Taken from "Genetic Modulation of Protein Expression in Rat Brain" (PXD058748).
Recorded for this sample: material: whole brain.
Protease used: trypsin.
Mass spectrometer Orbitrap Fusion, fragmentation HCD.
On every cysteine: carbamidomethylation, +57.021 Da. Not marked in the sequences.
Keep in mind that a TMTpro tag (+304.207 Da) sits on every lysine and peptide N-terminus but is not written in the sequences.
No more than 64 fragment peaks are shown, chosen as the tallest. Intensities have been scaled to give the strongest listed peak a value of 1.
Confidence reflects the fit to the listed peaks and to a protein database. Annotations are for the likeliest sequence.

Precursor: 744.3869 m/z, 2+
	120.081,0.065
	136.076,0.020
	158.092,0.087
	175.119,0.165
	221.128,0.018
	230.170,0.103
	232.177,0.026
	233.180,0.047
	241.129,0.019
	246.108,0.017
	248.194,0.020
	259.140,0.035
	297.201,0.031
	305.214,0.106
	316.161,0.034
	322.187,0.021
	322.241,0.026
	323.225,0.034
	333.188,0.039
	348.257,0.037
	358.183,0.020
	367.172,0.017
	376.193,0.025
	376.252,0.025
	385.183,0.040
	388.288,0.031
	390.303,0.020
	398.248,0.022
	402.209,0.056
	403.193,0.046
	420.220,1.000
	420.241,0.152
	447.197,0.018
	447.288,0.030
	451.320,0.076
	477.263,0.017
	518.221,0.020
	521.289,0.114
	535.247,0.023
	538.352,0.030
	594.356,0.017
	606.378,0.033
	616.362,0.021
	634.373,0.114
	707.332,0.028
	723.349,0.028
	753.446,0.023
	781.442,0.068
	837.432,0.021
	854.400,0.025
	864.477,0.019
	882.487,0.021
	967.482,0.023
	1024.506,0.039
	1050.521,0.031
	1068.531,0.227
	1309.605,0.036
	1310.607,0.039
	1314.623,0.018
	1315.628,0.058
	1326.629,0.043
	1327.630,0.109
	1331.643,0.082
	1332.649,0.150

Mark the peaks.
175.119 = y(1) +R | 333.188 = y(3) +GT | 420.220 = y(4) +S | 535.247 = y(5) +D | 707.332 = y(7) +TA | 854.400 = y(8) +F | 967.482 = y(9) +L | 1068.531 = y(10) +T | 420.241 = b(1) +D | 521.289 = b(2) +T | 634.373 = b(3) +L | 781.442 = b(4) +F | 882.487 = b(5) +T | 158.092 = y(1)-NH3 | 259.140 = y(2)-NH3 | 316.161 = y(3)-NH3 | 402.209 = y(4)-H2O | 403.193 = y(4)-NH3 | 518.221 = y(5)-NH3 | 1050.521 = y(10)-H2O | 616.362 = b(3)-H2O | 864.477 = b(5)-H2O | 606.378 = a(3) | 753.446 = a(4) | 246.108 = int(SGT) | 120.081 = Imm-F | 305.214 = whole tag

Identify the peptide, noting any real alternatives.
DTLFTADSGTR
Confidence: 99%

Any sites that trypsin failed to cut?
Missed cleavages: none.

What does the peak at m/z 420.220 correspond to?
Assignment for m/z 420.220: y(4), i.e. the last 4 residues (SGTR), charge 1+.

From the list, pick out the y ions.
y1, y3, y4, y5, y7, y8, y9 and y10.

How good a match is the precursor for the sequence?
Since the calculated m/z is 744.3867, the error works out to +0.3 ppm.